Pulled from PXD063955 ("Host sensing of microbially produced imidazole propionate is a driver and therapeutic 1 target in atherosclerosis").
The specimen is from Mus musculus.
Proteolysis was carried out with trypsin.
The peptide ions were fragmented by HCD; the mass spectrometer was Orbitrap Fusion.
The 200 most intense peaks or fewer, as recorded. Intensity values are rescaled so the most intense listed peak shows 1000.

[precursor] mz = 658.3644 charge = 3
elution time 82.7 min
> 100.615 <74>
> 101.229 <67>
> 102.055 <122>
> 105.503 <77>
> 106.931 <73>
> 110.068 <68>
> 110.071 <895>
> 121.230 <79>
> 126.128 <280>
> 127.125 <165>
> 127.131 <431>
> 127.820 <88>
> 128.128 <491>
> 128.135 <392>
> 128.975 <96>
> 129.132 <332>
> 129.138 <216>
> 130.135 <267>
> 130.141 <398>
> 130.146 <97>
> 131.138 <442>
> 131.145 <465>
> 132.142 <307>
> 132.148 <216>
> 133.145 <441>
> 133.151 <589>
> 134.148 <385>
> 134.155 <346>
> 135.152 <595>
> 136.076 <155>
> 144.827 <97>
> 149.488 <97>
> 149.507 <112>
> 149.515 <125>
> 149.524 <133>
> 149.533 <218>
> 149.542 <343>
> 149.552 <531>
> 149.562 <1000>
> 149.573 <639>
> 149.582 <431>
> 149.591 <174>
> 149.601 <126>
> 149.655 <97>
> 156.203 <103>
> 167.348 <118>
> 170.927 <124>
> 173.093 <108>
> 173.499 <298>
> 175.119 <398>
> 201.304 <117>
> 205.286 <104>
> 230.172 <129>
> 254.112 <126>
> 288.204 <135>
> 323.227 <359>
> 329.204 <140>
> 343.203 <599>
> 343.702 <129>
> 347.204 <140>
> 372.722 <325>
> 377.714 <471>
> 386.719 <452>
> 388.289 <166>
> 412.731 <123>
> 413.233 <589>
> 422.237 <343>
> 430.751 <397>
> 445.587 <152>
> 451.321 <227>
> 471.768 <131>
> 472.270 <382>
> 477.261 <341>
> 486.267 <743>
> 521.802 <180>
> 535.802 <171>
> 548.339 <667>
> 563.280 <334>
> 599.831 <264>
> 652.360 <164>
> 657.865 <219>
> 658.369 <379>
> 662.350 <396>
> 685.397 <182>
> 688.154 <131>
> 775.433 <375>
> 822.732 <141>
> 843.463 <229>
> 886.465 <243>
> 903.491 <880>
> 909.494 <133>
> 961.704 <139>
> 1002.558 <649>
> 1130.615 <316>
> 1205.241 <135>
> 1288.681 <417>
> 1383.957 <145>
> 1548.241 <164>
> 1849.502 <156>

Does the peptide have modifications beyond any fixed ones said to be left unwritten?
Yes (a TMTpro tag on the N-terminus).

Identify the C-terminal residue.
R (arginine).

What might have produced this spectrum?
[TMTpro]-AATHSAQVQLVSEATR
Confidence in the match: very strong

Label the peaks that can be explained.
immonium E: 102.055
immonium H: 110.071
reporter ion: 126.128
reporter ion: 127.125
reporter ion: 127.131
reporter ion: 128.128
reporter ion: 128.135
reporter ion: 129.132
reporter ion: 129.138
reporter ion: 130.135
reporter ion: 130.141
reporter ion: 130.146
reporter ion: 131.138
reporter ion: 131.145
reporter ion: 132.142
reporter ion: 132.148
reporter ion: 133.145
reporter ion: 133.151
reporter ion: 134.148
reporter ion: 134.155
reporter ion: 135.152
int. AT: 173.093
y1+: 175.119
b4++: 343.203
b4++ M+1: 343.702
y3+: 347.204
b5-H2O++: 377.714
b5++: 386.719
b6-H2O++: 413.233
b6++: 422.237
b7-H2O++: 477.261
b7++: 486.267
b8++: 535.802
b3+: 548.339
y5+: 563.280
b9++: 599.831
p-H2O+++: 652.360
p+++: 658.369
y6+: 662.350
b4+: 685.397
y7+: 775.433
b6+: 843.463
y8-NH3+: 886.465
y8+: 903.491
y9+: 1002.558
y10+: 1130.615
y12+: 1288.681

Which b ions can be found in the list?
b3, b4, b5, b6, b7, b8 and b9.

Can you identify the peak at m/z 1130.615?
You are looking at y10+ at m/z 1130.615, which corresponds to the last 10 residues (QVQLVSEATR), charge 1+.

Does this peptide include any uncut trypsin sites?
It has none.

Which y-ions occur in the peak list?
y1, y3, y5, y6, y7, y8, y9, y10 and y12.